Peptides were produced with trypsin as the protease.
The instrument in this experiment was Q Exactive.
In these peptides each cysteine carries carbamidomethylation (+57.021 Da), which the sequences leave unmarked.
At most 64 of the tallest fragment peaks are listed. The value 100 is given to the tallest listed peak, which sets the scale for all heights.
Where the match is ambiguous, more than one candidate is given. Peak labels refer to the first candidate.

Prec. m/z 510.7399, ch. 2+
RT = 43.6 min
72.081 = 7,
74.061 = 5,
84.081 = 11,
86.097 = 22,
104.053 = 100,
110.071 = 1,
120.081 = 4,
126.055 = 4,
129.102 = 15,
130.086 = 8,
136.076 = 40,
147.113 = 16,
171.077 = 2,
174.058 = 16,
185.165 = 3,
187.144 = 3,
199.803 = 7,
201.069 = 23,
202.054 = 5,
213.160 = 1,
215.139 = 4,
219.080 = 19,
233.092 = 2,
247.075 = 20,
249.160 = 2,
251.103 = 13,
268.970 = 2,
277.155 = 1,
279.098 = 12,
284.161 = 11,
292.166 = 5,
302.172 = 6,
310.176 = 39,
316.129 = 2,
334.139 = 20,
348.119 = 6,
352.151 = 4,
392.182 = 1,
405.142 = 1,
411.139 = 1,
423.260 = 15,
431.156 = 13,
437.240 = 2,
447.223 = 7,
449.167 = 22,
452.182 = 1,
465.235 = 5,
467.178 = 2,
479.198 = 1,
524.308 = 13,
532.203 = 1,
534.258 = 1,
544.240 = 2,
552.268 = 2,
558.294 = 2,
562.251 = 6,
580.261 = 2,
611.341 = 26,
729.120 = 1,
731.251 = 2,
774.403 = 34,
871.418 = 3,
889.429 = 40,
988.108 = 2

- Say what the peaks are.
  y1 = 147.113 | y2 = 310.176 | y3 = 423.260 | y4 = 524.308 | y5 = 611.341 | y6 = 774.403 | y7 = 889.429 | b2 = 247.075 | y1-H2O = 129.102 | y1-NH3 = 130.086 | y2-H2O = 292.166 | y7-H2O = 871.418 | a2 = 219.080 | internal TL-CO = 187.144 | internal TL = 215.139 | internal YS-H2O = 233.092 | internal LY-CO = 249.160 | internal YS = 251.103 | internal LY = 277.155 | internal DY = 279.098 | internal STL-H2O = 284.161 | internal STL = 302.172 | internal YST-H2O = 334.139 | internal YST = 352.151 | internal YSTL = 465.235 | internal DYST = 467.178 | imm(T) = 74.061 | imm(K-NH3) = 84.081 | imm(L/I) = 86.097 | imm(M) = 104.053 | imm(Y) = 136.076

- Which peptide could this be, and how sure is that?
  MDYSTLYK, confident, 99%

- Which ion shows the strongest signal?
  The ion observed at m/z 104.053 is imm(M). It represents the immonium ion of methionine.

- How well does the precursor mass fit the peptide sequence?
  The theoretical value, m/z 510.7390, yields a relative error of +1.8 ppm.